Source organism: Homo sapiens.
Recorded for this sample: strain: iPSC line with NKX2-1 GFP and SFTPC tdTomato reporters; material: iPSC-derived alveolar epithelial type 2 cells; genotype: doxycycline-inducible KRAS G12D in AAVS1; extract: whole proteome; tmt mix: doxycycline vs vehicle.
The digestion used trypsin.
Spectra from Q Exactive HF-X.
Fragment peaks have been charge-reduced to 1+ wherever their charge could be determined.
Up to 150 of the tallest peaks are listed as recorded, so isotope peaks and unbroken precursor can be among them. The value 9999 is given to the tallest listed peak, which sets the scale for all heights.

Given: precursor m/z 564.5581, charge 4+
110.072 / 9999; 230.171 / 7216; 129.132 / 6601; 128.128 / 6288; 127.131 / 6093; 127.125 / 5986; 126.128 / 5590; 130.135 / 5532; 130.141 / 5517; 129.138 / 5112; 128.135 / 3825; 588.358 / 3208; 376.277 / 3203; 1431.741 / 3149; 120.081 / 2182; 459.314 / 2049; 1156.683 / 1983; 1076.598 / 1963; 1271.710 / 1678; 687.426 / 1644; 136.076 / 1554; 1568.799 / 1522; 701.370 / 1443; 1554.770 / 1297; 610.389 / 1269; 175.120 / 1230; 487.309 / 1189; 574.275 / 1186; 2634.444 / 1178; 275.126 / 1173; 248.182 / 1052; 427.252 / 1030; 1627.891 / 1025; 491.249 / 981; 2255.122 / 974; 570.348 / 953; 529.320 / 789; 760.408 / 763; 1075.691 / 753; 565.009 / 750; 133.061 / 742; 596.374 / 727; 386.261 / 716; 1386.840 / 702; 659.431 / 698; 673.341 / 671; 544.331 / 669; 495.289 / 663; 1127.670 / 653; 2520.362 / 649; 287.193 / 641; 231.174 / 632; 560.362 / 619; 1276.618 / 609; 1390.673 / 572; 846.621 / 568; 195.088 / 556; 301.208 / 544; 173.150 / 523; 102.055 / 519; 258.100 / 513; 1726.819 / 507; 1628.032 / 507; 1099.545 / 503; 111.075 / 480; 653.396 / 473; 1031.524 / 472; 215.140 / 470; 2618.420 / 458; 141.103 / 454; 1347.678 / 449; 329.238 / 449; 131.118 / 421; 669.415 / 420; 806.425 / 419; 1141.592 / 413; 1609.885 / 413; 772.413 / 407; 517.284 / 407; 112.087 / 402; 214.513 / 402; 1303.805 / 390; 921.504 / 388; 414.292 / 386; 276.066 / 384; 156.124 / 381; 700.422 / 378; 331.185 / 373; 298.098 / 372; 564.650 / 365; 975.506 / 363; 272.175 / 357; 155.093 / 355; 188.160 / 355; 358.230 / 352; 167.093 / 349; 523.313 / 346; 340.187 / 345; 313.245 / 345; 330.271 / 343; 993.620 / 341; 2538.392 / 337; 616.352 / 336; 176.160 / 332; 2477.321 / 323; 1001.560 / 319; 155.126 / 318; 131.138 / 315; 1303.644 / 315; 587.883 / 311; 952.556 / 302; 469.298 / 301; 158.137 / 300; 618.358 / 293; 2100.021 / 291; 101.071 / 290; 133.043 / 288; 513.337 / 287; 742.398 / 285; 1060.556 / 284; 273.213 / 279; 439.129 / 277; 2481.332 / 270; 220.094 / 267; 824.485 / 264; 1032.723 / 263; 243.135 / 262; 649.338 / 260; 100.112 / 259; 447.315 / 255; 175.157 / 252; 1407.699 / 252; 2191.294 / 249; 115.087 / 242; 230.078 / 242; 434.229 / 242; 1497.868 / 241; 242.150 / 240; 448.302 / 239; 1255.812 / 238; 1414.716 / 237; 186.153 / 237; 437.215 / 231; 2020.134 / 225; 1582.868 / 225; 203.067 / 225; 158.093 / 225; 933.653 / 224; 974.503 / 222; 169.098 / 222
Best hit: (tmt)-VGTTVHC(cam)DYLNRPHK(tmt)
Posterior probability: 99%
Modifications: a TMT 6/10/11-plex tag on the N-terminus, carbamidomethylation on C7 and a TMT 6/10/11-plex tag on K15 | Molecular formula: C93[13C]8H161N27[15N]2O27S | Monoisotopic mass: 2254.2047 Da | Precursor mass error: -0.6 ppm | Protein match: Transcription initiation factor TFIID subunit 1 (TAF1, P21675) | Protein positions: 1379-1393 | Taxon: Homo sapiens
What each peak is:
  110.072 imm H
  111.075 imm H iso1
  112.087 imm R-NH3
  126.128 reporter ion
  127.125 reporter ion
  127.131 reporter ion
  128.128 reporter ion
  128.135 reporter ion
  129.132 reporter ion
  129.138 reporter ion
  130.135 reporter ion
  130.141 reporter ion
  131.138 reporter ion
  133.043 imm C(cam)
  136.076 imm Y
  230.171 cleaved tag
  231.174 cleaved tag iso1
  329.238 b1+
  376.277 y1+
  386.261 b2+
  439.129 int C(cam)DY
  459.314 a3+
  469.298 b3-H2O+
  487.309 b3+
  513.337 y2+
  560.362 a4+
  570.348 b4-H2O+
  588.358 b4+
  610.389 y3+
  659.431 a5+
  669.415 b5-H2O+
  687.426 b5+
  824.485 b6+
  993.620 y6+
  1099.545 b8+
  1156.683 y7+
  1271.710 y8+
  1414.716 y9-NH3+
  1431.741 y9+
  1568.799 y10+